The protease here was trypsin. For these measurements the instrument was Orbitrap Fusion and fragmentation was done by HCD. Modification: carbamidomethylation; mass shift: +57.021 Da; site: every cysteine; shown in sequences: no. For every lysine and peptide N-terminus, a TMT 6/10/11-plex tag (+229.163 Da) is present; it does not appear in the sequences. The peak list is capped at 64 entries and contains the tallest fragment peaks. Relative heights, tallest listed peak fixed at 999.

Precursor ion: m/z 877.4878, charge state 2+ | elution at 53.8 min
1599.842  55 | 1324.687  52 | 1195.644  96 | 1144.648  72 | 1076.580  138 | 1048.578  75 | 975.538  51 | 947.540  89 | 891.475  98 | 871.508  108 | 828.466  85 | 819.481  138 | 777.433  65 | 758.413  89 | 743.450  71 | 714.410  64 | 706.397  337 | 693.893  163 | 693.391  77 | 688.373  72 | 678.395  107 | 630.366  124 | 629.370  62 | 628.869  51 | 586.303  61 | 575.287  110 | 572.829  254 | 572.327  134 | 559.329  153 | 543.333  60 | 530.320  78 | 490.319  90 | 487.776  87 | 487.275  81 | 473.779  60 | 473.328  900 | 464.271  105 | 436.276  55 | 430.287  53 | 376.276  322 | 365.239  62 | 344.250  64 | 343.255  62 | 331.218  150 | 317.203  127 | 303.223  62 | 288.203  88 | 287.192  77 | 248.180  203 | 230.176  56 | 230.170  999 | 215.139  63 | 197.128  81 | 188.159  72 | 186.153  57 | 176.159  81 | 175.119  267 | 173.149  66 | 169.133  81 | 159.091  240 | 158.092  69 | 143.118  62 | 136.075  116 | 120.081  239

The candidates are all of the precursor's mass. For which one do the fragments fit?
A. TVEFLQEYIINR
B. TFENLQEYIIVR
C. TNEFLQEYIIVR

It's A: TVEFLQEYIINR. Matched b and y ions by option: 12 for A, 2 for B and 2 for C.

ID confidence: near certain, 99%
Labelled peaks:
ion	m/z
y1 +R	175.119
y5	678.395
y8 +LQE	1048.578
y9 +F	1195.644
y10 +E	1324.687
b1 +T	331.218
b2 +V	430.287
b3 +E	559.329
b4 +F	706.397
b5 +L	819.481
b6 +Q	947.540
b7 +E	1076.580
y1-17	158.092
a1	303.223
Imm-F	120.081
Imm-Y	136.075
tag ion	230.170